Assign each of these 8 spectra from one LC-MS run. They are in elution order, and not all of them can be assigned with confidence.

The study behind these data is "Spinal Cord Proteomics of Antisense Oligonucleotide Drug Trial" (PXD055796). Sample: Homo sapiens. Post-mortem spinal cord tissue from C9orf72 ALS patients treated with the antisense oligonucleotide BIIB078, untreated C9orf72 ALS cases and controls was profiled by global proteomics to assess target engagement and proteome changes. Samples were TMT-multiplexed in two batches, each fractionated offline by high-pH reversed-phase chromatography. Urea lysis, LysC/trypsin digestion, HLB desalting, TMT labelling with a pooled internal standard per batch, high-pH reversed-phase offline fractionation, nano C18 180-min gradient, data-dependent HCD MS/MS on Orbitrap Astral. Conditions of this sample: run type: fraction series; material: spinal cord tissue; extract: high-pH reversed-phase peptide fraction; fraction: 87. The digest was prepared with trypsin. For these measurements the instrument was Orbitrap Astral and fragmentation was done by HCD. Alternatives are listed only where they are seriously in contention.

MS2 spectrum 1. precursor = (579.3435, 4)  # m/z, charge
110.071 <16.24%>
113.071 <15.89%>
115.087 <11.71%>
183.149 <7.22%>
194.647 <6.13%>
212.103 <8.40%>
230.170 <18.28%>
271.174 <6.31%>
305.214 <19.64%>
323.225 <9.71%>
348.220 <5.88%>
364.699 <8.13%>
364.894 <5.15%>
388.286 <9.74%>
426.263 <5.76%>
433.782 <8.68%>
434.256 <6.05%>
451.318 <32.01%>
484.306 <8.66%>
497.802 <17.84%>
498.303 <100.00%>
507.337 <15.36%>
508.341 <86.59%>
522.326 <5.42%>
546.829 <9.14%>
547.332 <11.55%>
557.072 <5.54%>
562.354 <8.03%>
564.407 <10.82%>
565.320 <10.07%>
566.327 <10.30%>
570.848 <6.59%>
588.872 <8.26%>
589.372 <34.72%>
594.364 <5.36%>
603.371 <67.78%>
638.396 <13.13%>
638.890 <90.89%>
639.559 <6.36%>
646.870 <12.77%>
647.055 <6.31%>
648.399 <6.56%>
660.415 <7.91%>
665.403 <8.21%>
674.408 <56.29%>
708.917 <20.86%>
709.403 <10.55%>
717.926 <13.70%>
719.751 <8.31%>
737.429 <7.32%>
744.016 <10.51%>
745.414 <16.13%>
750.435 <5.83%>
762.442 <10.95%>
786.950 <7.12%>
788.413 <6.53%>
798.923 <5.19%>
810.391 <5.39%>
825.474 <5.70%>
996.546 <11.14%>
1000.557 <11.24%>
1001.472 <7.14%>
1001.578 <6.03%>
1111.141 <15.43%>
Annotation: y1 at 451.32; y2 at 508.34; b1 at 434.26; b2++ at 433.78; b3++ at 498.30; b4++ at 546.83; b5++ at 603.37; b6++ at 638.89; b7++ at 674.41; b8++ at 717.93; y4-NH3 at 762.44; b5-H2O++ at 594.36; b7-H2O++ at 665.40; b8-H2O++ at 708.92; internal K[TMTpro]E at 562.35; cleaved tag at 305.21; b4++ isotope at 547.33
Top hit: [TMTpro]-EK[TMTpro]EPIAASTN[Deamidated]RGK[TMTpro]
Assignment confidence: strong
Runners-up: none found

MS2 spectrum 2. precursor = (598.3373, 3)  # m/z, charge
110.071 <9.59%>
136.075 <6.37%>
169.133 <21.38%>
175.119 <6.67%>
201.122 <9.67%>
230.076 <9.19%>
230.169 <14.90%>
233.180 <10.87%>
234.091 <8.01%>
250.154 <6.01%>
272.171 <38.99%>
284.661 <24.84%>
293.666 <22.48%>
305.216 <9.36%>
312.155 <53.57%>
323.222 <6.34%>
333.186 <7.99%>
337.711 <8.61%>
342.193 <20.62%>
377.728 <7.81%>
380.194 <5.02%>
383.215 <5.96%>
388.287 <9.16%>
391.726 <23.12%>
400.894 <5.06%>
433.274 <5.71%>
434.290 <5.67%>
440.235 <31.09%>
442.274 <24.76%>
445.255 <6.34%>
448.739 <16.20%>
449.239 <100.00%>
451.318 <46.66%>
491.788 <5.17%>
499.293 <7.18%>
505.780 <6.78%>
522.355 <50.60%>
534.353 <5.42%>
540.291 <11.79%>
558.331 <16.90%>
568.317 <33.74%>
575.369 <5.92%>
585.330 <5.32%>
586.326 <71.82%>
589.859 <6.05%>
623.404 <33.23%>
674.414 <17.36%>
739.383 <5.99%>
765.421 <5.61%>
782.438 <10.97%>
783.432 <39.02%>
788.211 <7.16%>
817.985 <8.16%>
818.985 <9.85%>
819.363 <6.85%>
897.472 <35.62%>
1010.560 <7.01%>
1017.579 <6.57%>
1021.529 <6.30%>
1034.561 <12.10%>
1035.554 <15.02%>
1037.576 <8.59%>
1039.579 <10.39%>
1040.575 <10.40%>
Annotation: no ion series assigned
Top hit: no confident match

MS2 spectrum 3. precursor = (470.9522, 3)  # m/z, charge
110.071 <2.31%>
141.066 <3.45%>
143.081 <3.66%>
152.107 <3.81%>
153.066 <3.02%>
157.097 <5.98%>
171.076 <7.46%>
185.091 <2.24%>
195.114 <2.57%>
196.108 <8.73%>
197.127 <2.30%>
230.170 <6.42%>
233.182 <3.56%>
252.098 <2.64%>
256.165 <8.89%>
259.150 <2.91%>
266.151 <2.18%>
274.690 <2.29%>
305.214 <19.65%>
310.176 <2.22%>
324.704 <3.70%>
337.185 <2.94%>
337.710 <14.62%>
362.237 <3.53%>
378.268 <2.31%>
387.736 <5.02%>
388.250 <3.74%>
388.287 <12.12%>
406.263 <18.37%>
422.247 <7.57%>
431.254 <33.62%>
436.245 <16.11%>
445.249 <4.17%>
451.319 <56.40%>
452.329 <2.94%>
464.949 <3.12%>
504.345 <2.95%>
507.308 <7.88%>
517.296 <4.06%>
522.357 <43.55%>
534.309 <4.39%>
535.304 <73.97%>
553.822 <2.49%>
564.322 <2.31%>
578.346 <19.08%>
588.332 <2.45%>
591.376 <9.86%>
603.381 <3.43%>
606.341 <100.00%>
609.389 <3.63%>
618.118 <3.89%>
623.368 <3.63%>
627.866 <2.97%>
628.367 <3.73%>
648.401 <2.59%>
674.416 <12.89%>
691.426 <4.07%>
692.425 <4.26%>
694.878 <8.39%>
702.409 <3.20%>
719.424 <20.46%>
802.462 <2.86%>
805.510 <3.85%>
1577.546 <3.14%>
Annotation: y1 at 451.32; y2 at 522.36; y3 at 609.39; y4 at 692.43; y5 at 805.51; b1 at 406.26; b2 at 535.30; b3 at 606.34; b4 at 719.42; b5 at 802.46; y2-H2O at 504.35; y3-H2O at 591.38; y4-H2O at 674.42; y4-H2O++ at 337.71; b2-H2O at 517.30; b3-H2O at 588.33; a1 at 378.27; a2 at 507.31; a3 at 578.35; a4 at 691.43; prec-H2O+++ at 464.95; internal T[Dehydrated]S-CO at 143.08; internal T[Dehydrated]S-H2O at 153.07; internal T[Dehydrated]S at 171.08; internal LT[Dehydrated] at 197.13; cleaved tag at 305.21
Top hit: [TMTpro]-TEALT[Dehydrated]SAK[TMTpro]
Assignment confidence: moderate
Runners-up: [TMTpro]-TEALTS[Dehydrated]AK[TMTpro] (very weak)

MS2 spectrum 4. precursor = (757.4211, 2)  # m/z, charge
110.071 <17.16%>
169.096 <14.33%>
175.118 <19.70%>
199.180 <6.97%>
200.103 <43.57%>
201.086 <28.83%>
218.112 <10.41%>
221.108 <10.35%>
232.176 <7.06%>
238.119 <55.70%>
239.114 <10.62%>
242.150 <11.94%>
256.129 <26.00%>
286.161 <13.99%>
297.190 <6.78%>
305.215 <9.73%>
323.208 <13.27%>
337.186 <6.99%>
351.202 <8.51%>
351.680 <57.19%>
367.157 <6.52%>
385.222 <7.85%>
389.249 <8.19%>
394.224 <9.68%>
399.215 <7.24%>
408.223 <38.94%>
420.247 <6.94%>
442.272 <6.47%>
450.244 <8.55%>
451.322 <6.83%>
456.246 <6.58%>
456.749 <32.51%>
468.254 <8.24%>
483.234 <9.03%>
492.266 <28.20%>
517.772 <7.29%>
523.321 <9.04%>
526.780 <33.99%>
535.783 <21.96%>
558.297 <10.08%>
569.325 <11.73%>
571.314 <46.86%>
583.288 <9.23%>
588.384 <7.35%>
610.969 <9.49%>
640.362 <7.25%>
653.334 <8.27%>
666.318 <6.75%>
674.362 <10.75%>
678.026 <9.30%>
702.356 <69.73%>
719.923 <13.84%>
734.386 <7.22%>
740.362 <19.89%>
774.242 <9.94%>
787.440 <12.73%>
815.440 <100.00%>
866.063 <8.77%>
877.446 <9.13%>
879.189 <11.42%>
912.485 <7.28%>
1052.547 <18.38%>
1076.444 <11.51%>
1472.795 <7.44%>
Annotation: y2 at 218.11; b1 at 442.27; b2 at 571.31; b3 at 702.36; b4 at 815.44; b5 at 912.49; b5++ at 456.75; b6++ at 492.27; b7++ at 535.78; y2-H2O at 200.10; y2-NH3 at 201.09; b7-H2O at 1052.55; b7-H2O++ at 526.78; a3 at 674.36; a4 at 787.44; internal PAS-H2O at 238.12; internal PAS at 256.13; H immonium at 110.07; cleaved tag at 305.22
Top hit: [TMTpro]-HEMLPASLIQA
Assignment confidence: very strong
Runners-up: none found

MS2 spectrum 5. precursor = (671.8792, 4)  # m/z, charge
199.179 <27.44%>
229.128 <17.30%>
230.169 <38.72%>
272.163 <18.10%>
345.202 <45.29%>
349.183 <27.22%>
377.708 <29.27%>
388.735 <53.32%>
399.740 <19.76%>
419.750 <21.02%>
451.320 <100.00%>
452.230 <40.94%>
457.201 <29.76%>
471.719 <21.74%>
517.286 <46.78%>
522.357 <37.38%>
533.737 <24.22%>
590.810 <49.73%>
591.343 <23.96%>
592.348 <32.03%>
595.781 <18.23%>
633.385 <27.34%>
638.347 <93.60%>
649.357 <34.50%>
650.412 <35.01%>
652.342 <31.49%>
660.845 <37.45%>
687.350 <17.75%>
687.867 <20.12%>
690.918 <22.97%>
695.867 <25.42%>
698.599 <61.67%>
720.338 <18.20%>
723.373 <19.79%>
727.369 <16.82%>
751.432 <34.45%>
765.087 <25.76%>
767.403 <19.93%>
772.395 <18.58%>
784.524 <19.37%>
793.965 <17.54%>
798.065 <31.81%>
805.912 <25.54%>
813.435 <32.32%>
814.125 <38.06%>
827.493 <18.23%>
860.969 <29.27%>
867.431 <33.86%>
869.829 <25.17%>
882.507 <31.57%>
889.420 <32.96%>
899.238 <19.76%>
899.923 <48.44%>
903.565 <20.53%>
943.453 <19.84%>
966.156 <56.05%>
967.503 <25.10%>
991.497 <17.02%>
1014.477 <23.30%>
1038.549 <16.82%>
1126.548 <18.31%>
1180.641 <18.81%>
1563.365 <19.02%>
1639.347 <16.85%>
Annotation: y1 at 451.32; y2 at 522.36; y3 at 650.41; b3 at 638.35; b4 at 751.43; b6 at 967.50; b7 at 1038.55; y3-NH3 at 633.39
Top hit: [TMTpro]-FADLTDAAARN[Deamidated]AELLRQAK[TMTpro] picked at isotope +1
Assignment confidence: weak
Runners-up: [TMTpro]-FADLTDAAARNAELLRQ[Deamidated]AK[TMTpro] picked at isotope +1 (very weak)

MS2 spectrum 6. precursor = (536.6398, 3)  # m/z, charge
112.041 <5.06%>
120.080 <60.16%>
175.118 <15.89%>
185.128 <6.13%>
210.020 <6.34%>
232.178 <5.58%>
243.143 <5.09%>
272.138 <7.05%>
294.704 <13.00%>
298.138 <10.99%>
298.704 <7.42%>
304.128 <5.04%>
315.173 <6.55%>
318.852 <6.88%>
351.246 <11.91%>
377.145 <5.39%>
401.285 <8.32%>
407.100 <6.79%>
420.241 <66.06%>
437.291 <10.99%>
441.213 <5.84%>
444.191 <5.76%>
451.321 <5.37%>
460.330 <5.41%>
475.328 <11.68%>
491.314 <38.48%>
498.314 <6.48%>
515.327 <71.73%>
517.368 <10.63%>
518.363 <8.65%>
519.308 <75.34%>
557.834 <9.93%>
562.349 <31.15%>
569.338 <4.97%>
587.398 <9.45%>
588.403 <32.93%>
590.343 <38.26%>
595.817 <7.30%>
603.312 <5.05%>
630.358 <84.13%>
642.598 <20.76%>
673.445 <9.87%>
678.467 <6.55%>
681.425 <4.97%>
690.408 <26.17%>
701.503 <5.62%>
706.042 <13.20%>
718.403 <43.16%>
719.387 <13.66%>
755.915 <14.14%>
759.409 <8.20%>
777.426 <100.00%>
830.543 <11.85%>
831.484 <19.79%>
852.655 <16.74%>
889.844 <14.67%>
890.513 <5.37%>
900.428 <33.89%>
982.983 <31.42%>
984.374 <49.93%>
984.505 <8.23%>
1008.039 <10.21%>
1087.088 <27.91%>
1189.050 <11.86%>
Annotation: y1 at 175.12; y3 at 401.29; y4 at 515.33; y5 at 630.36; y6 at 777.43; y7 at 890.51; b1 at 420.24; b2 at 519.31; b3 at 590.34; b4 at 718.40; b5 at 831.48; a2 at 491.31; a3 at 562.35; a4 at 690.41; internal FN[Deamidated]N at 377.15; F immonium at 120.08
Top hit: [TMTpro]-DVAQIFN[Deamidated]NILR
Assignment confidence: very strong
Runners-up: none found

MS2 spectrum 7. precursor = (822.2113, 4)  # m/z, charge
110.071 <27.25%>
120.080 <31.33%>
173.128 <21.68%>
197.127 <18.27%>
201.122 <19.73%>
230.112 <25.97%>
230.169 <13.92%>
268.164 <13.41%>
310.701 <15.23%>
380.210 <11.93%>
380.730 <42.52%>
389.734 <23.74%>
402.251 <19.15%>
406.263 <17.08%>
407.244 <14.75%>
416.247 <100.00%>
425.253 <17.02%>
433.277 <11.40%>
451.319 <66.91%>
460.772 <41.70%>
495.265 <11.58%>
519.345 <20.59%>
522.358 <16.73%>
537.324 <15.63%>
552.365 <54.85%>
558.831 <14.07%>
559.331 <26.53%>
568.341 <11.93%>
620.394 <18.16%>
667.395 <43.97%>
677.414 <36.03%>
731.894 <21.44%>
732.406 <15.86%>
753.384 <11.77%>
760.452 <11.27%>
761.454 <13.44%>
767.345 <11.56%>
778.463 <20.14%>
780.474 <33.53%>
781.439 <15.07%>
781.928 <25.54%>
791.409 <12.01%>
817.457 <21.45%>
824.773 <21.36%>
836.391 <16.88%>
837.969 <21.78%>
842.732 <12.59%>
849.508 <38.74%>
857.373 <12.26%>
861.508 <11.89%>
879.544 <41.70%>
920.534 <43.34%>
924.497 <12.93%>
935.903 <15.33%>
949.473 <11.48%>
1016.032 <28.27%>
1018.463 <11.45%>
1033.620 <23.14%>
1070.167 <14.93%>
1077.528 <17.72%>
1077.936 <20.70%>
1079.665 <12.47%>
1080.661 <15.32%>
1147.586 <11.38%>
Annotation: y1 at 451.32; y2 at 552.37; y3 at 667.40; y4 at 780.47; y5 at 879.54; y7 at 1079.67; b1 at 406.26; b2 at 519.35; b3 at 620.39; b4 at 677.41; b5 at 778.46; b6 at 849.51; b7 at 920.53; b8 at 1033.62; y11-NH3++ at 781.44; b5-H2O at 760.45; prec-NH3++++ at 817.46; internal GTA at 230.11; b5-H2O isotope at 761.45; y7 isotope at 1080.66
Top hit: [TMTpro]-TLTGTAALTVQSQEDN[Deamidated]LRSLVLDTK[TMTpro] picked at isotope +2
Assignment confidence: weak
Runners-up: [TMTpro]-TLTGTAALTVQ[Deamidated]SQEDNLRSLVLDTK[TMTpro] picked at isotope +2 (very weak); [TMTpro]-TLTGTAALTVQSQ[Deamidated]EDNLRSLVLDTK[TMTpro] picked at isotope +2 (very weak)

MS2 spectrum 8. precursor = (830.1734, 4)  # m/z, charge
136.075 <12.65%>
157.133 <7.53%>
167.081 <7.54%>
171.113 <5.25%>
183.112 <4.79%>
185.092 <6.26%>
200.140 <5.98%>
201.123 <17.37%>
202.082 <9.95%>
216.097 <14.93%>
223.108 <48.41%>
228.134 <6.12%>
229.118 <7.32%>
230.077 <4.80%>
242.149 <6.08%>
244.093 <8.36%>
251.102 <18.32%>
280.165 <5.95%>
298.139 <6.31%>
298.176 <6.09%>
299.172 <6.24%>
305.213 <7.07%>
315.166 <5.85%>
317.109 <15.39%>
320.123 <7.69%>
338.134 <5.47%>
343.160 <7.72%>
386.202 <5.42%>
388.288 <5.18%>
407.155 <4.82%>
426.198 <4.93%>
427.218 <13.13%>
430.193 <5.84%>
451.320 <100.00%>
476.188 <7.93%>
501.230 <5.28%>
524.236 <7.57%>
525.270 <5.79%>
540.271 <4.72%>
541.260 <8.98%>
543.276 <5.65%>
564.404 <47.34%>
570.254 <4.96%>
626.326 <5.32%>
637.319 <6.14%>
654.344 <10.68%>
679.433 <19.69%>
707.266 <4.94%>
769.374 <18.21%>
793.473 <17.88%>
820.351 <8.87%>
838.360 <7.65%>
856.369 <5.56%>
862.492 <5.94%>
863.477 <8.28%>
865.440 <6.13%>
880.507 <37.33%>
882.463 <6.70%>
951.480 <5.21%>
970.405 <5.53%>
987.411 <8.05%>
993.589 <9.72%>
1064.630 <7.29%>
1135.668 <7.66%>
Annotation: y1 at 451.32; y2 at 564.40; y3 at 679.43; y4 at 793.47; y5 at 880.51; y6 at 993.59; y7 at 1064.63; y8 at 1135.67; b2 at 251.10; b3 at 338.13; b9 at 856.37; b10 at 987.41; y5-H2O at 862.49; y5-NH3 at 863.48; b3-H2O at 320.12; b4-H2O at 407.16; b9-H2O at 838.36; a2 at 223.11; internal PS-H2O at 167.08; internal VA at 171.11; internal SL-H2O at 183.11; internal PS at 185.09; internal NL-CO at 200.14; internal SL at 201.12; internal SN at 202.08; internal SQ at 216.10; internal NL at 228.13; internal LD at 229.12; internal ND at 230.08; internal VAA at 242.15; internal EN at 244.09; internal PSL-H2O at 280.17; internal PSL at 298.18; internal QVA at 299.17; internal SQV at 315.17; internal SND at 317.11; internal NLD at 343.16; internal SQVA at 386.20; internal PSLE at 427.22; internal ISND at 430.19; internal PSLEN at 541.26; internal PSLENL at 654.34; Y immonium at 136.08; cleaved tag at 305.21
Top hit: SYSSSSGSLMPSLENLDLSQVAAISNDLK[TMTpro]
Assignment confidence: strong
Runners-up: none found